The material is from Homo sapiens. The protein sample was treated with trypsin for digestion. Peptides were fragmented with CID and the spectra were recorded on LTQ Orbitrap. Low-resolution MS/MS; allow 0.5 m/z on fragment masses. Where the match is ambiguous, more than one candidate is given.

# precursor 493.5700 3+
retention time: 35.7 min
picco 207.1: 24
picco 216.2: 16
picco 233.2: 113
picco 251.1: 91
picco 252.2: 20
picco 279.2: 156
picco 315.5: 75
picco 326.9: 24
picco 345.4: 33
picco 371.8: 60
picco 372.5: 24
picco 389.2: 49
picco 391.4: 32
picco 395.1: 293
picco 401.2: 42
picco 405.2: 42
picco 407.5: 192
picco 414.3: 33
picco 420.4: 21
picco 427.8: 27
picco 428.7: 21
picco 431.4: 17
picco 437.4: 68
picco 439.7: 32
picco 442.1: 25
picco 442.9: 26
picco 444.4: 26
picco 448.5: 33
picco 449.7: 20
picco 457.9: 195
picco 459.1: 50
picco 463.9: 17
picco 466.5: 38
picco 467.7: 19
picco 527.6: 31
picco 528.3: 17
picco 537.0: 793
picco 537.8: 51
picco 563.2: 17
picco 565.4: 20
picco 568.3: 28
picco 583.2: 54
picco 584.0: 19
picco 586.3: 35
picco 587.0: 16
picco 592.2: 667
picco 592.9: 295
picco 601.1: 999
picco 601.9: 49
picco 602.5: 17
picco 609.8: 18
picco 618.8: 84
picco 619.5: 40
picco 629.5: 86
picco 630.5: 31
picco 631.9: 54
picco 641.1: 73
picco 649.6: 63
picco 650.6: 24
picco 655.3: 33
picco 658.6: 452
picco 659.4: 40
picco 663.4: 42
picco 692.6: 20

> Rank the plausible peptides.
1. YDQSATALHFLGR (prob. 0.95)

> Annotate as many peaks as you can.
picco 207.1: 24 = unknown
picco 216.2: 16 = unknown
picco 233.2: 113 = unknown
picco 251.1: 91 = a2
picco 252.2: 20 = unknown
picco 279.2: 156 = b2
picco 315.5: 75 = unknown
picco 326.9: 24 = unknown
picco 345.4: 33 = y3
picco 371.8: 60 = unknown
picco 372.5: 24 = unknown
picco 389.2: 49 = unknown
picco 391.4: 32 = unknown
picco 395.1: 293 = y11-H2O 3+
picco 401.2: 42 = unknown
picco 405.2: 42 = unknown
picco 407.5: 192 = y7 2+
picco 414.3: 33 = unknown
picco 420.4: 21 = unknown
picco 427.8: 27 = unknown
picco 428.7: 21 = unknown
picco 431.4: 17 = unknown
picco 437.4: 68 = unknown
picco 439.7: 32 = unknown
picco 442.1: 25 = unknown
picco 442.9: 26 = unknown
picco 444.4: 26 = unknown
picco 448.5: 33 = unknown
picco 449.7: 20 = unknown
picco 457.9: 195 = y8 2+
picco 459.1: 50 = unknown
picco 463.9: 17 = unknown
picco 466.5: 38 = unknown
picco 467.7: 19 = unknown
picco 527.6: 31 = unknown
picco 528.3: 17 = unknown
picco 537.0: 793 = y10 2+
picco 537.8: 51 = unknown
picco 563.2: 17 = unknown
picco 565.4: 20 = unknown
picco 568.3: 28 = unknown
picco 583.2: 54 = unknown
picco 584.0: 19 = unknown
picco 586.3: 35 = unknown
picco 587.0: 16 = unknown
picco 592.2: 667 = unknown
picco 592.9: 295 = unknown
picco 601.1: 999 = y11 2+
picco 601.9: 49 = unknown
picco 602.5: 17 = unknown
picco 609.8: 18 = unknown
picco 618.8: 84 = unknown
picco 619.5: 40 = unknown
picco 629.5: 86 = y5
picco 630.5: 31 = y5 M+1
picco 631.9: 54 = unknown
picco 641.1: 73 = unknown
picco 649.6: 63 = unknown
picco 650.6: 24 = unknown
picco 655.3: 33 = unknown
picco 658.6: 452 = y12 2+
picco 659.4: 40 = unknown
picco 663.4: 42 = unknown
picco 692.6: 20 = unknown

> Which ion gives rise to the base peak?
The peak at m/z 601.1 belongs to y11 2+, i.e. the last 11 residues (QSATALHFLGR), charge 2+.

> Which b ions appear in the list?
b2.

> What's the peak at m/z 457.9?
Peak at m/z 457.9, assigned y8 2+: the last 8 residues (TALHFLGR), charge 2+.